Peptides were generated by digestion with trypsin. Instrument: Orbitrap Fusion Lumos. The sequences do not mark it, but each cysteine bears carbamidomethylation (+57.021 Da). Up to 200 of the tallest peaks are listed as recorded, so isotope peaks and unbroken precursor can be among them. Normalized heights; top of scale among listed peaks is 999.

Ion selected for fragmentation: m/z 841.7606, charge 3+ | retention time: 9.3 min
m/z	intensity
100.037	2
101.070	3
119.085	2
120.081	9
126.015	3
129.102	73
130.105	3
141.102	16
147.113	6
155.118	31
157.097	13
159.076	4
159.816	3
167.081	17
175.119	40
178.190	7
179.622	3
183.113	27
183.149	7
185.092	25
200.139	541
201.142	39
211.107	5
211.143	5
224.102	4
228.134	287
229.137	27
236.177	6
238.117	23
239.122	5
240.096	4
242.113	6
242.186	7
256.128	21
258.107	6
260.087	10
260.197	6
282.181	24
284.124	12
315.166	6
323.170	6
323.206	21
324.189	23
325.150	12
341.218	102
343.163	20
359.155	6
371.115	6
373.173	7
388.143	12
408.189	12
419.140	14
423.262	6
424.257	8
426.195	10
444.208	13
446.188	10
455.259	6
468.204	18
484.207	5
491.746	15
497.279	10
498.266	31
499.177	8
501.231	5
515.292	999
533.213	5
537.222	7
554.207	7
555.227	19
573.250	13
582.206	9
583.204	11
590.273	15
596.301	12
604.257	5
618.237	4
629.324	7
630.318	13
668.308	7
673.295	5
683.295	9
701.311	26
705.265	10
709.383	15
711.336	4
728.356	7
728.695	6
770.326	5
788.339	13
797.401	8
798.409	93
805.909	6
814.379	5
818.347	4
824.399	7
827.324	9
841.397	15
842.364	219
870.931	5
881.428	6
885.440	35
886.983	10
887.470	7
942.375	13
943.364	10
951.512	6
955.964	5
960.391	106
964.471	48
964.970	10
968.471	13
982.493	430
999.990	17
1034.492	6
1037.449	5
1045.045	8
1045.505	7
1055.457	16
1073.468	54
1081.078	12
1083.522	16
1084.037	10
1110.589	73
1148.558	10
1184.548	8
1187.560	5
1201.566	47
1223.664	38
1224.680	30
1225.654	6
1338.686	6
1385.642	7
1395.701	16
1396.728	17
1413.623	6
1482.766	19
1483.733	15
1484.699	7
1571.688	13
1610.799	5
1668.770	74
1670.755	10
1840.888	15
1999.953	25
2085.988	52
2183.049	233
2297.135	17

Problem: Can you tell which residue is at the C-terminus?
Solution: It is arginine (R).

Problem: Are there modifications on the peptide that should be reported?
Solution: No, nothing to report.

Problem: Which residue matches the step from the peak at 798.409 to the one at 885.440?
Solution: Spacing 87.031 -> serine (S), residue mass 87.032.

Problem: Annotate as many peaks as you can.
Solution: y1 175.119, y5 515.292, y6 630.318, y8 798.409, y9 885.440, y10 982.493, y10++ 491.746, y11 1110.589, y12 1223.664, y13 1338.686, y15 1482.766, y16 1610.799, y16++ 805.909, y18 1840.888, y19++ 964.471, y20++ 999.990, y21 2085.988, y22 2183.049, y22+++ 728.356, y23++ 1148.558, b2 228.134, b3 341.218, y5-H2O 497.279, y5-NH3 498.266, y16-NH3++ 797.401, y19-NH3++ 955.964, y21-H2O++ 1034.492, y22-NH3++ 1083.522, b2-NH3 211.107, b3-H2O 323.206, b3-NH3 324.189, a2 200.139, int(PS-CO) 157.097, int(SA) 159.076, int(PS-H2O) 167.081, int(LP-CO) 183.149, int(PS) 185.092, int(LP) 211.143, int(PGS-H2O) 224.102, int(PSA-H2O) 238.117, int(EQ-H2O) 240.096, int(PGS) 242.113, int(LK) 242.186, int(PSA) 256.128, int(EQ) 258.107, int(SGD) 260.087, int(PAD) 284.124, int(PSAS) 343.163, int(TEQ) 359.155, int(SGDL) 373.173, int(QSGD) 388.143, int(PSAST) 444.208, int(STEQ) 446.188, int(PSASTE) 573.250, immonium Q 101.070, a2 iso1 201.142, b2 iso1 229.137, int(PSA-H2O) iso1 239.122, y22+++ iso1 728.695, y19++ iso1 964.970

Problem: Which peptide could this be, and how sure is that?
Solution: NILPSASTEQSGDLKPSPADPGSVR (confidence 0.99)